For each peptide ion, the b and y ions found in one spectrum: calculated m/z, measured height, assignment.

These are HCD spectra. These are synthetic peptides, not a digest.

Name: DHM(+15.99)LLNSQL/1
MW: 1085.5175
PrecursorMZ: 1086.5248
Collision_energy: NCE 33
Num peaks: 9
253.093 625 b2
260.160 29 y2
400.129 999 b3
513.213 914 b4
626.297 418 b5
740.340 230 b6
827.372 114 b7
834.439 29 y7
955.430 85 b8

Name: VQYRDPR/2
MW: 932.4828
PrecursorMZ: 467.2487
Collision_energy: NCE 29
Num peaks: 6
175.119 81 y1
228.134 17 b2
272.172 999 y2
391.198 2 b3
547.299 17 b4
662.326 893 b5

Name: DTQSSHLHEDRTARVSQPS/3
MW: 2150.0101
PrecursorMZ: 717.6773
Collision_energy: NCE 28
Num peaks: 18
106.050 300 y1
203.103 278 y2
217.082 520 b2
345.140 74 b3
432.173 52 b4
501.278 221 y9 2+
558.791 411 y10 2+
623.313 179 y11 2+
656.263 62 b6
691.842 518 y12 2+
748.384 312 y13 2+
769.348 145 b7
816.914 352 y14 2+
860.430 496 y15 2+
903.946 999 y16 2+
967.975 262 y17 2+
974.965 139 b17 2+
1023.491 289 b18 2+

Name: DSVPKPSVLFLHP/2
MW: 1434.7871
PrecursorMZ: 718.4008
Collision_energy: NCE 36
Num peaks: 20
116.071 409 y1
203.066 563 b2
253.130 827 y2
302.135 51 b3
366.214 130 y3
455.263 165 y8 2+
462.263 72 b9 2+
513.282 177 y4
519.311 91 y9 2+
567.837 118 y10 2+
626.366 99 y5
660.869 51 b12 2+
810.436 267 b8
812.466 356 y7
909.519 999 y8
923.520 396 b9
1037.614 223 y9
1070.588 185 b10
1134.667 262 y10
1183.672 175 b11

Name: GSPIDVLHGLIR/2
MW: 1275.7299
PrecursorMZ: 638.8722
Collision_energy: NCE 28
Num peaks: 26
145.061 10 b2
175.119 45 y1
242.114 34 b3
288.203 20 y2
354.729 2 y6 2+
355.198 29 b4
401.287 13 y3
404.264 14 y7 2+
458.309 139 y4
461.777 71 y8 2+
470.225 34 b5
518.319 21 y9 2+
566.846 999 y10 2+
569.293 56 b6
595.367 235 y5
610.362 41 y11 2+
682.377 27 b7
708.452 206 y6
807.520 105 y7
819.436 48 b8
876.457 8 b9
922.547 243 y8
989.541 11 b10
1035.631 54 y9
1102.625 16 b11
1132.684 32 y10

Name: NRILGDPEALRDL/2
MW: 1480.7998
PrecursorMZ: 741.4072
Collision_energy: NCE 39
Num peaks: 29
132.102 14 y1
247.129 23 y2
271.151 168 b2
335.188 9 b6 2+
383.714 29 b7 2+
384.235 36 b3
403.230 40 y3
407.227 6 y7 2+
448.235 20 b8 2+
483.754 10 b9 2+
493.251 2 y9 2+
497.319 33 b4
516.314 18 y4
554.341 37 b5
587.351 144 y5
618.346 27 b11 2+
669.368 999 b6
675.860 43 b12 2+
684.386 9 y12 2+
716.394 11 y6
766.421 11 b7
813.446 758 y7
895.463 82 b8
928.473 8 y8
966.500 58 b9
985.495 67 y9
1079.584 15 b10
1098.579 65 y10
1211.663 38 y11

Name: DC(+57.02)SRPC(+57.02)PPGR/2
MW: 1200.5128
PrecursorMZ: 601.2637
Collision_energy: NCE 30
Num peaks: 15
175.119 84 y1
276.065 43 b2
342.168 22 y6 2+
388.644 10 b6 2+
420.219 11 y7 2+
426.246 74 y4
437.171 9 b7 2+
463.735 31 y8 2+
519.198 77 b4
543.750 999 y9 2+
586.277 9 y5
683.329 218 y6
776.281 69 b6
873.334 11 b7
1027.408 69 b9